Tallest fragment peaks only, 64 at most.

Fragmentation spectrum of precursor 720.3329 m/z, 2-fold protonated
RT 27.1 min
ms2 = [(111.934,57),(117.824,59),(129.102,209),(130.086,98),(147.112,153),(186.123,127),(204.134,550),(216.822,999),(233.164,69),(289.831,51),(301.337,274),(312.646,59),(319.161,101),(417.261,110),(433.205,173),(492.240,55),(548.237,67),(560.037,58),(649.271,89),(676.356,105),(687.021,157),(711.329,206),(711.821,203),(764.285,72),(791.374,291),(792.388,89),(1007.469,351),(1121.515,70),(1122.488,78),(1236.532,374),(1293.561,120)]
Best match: IFRQMDTN(deam)NDGK [firm]
Mods: deamidation on N8
Molecular formula: C59H94N18O22S
Monoisotopic mass: 1438.6511 Da
Precursor error: +0.1 ppm
Precursor neutral mass: 1438.651 Da
Assignments: [(129.102, "y1-H2O"), (130.086, "y1-NH3"), (147.112, "y1"), (186.123, "y2-H2O"), (204.134, "y2"), (233.164, "a2"), (319.161, "y3"), (417.261, "b3"), (433.205, "y4"), (548.237, "y5"), (649.271, "y6"), (676.356, "b5"), (711.329, "parent-H2O++"), (711.821, "parent-NH3++"), (791.374, "b6"), (1007.469, "b8"), (1121.515, "b9"), (1236.532, "b10"), (1293.561, "b11")]

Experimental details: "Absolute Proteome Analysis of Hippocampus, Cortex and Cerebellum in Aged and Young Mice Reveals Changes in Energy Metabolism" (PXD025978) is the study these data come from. Sample source (organism): Mus musculus. Conditions of this sample: strain: C57BL/10J; extract: SDS lysate, MED FASP LysC and trypsin digest. Peptides were generated by digestion with trypsin. Tandem mass spectra were obtained on Q Exactive HF by means of HCD fragmentation.